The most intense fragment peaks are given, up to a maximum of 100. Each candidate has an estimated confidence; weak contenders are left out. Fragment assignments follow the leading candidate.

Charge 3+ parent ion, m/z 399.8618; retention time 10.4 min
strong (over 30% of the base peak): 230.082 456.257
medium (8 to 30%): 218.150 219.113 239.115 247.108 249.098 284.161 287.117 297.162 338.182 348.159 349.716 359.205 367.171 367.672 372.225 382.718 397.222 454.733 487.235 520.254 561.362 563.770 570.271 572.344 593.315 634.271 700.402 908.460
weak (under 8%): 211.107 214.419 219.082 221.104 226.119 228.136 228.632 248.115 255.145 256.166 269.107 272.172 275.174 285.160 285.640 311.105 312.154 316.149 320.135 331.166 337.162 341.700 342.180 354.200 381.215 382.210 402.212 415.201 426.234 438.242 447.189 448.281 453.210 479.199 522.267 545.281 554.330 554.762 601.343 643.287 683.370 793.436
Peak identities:
ion	m/z
y(2) +PR	272.172
y(3) +S	359.205
y(4) +P	456.257
y(4)²⁺	228.632
y(5) +H	593.315
y(5)²⁺	297.162
y(6) +K[Lactyl]	793.436
y(6)²⁺	397.222
y(7) +D	908.460
y(7)²⁺	454.733
y(8)²⁺ +M	520.254
y(9)²⁺ +S	563.770
y(2)-NH3	255.145
y(3)-NH3	342.180
y(4)-H2O	438.242
y(9)-H2O²⁺	554.762
int(MDK[Lactyl])	447.189
int(DK[Lactyl]H)	453.210
int(K[Lactyl]HPS)	522.267
Peptide: ASMDK[Lactyl]HPSPR
Match confidence: fairly confident
Formula: C49H80N16O17S
Monoisotopic mass: 1196.5608 Da
Matched intensity: 35%
Bonds covered: 8 of 9
Precursor neutral mass: 1196.564 Da
Peptide ends: one end was not made by the enzyme
Stretches of unproven order: P9-R10

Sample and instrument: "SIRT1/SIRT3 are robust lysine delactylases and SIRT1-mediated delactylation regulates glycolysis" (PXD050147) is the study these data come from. Sample: Homo sapiens. HepG2 cell lysates were digested in solution with trypsin. Peptides were enriched with pan anti-Kla or pan anti-Kac antibody beads in NETN buffer, eluted with 0.1% TFA, and analysed label-free on a Q Exactive HF. Experimental condition: strain: HepG2; material: cells; health: hepatoblastoma; genotype: SIRT1 knockout; extract: lysine lactylation peptide enrichment (pan anti-Kla). Cleavage enzyme: trypsin. Measured on Q Exactive HF (HCD).